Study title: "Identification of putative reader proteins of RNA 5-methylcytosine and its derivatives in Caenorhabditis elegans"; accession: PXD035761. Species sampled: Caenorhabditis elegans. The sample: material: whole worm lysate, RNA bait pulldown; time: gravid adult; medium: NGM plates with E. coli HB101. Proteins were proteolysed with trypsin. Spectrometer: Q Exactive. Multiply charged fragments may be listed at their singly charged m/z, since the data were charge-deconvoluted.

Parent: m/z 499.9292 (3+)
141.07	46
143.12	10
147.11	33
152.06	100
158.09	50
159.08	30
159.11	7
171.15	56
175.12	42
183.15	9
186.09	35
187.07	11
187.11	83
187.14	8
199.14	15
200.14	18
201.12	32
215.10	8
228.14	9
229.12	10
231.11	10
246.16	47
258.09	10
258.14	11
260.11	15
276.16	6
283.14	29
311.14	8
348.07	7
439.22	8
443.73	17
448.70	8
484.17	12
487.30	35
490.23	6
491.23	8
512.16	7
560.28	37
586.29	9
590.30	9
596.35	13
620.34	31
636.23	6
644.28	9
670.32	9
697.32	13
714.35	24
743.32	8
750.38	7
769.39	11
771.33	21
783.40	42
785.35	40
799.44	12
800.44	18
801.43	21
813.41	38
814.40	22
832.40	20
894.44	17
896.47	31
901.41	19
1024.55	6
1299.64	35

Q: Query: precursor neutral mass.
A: With 1.00728 as the proton mass, (m/z − 1.00728) × 3 = 1496.766 Da.

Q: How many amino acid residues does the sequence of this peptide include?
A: Length: 13 residues.

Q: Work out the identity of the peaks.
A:
ion	m/z
y1 +K	147.11
y5	620.34
y6 +Y	783.40
y11	1299.64
b2 +VV	199.14
a2	171.15

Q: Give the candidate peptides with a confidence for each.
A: VVGSMQLYSTERK, probability 95%

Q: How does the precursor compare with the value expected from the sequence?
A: Expected m/z 499.9292; deviation 0.0 ppm.

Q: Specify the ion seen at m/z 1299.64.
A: mz=1299.64; ion=y11; description=the last 11 residues (GSMQLYSTERK), charge 1+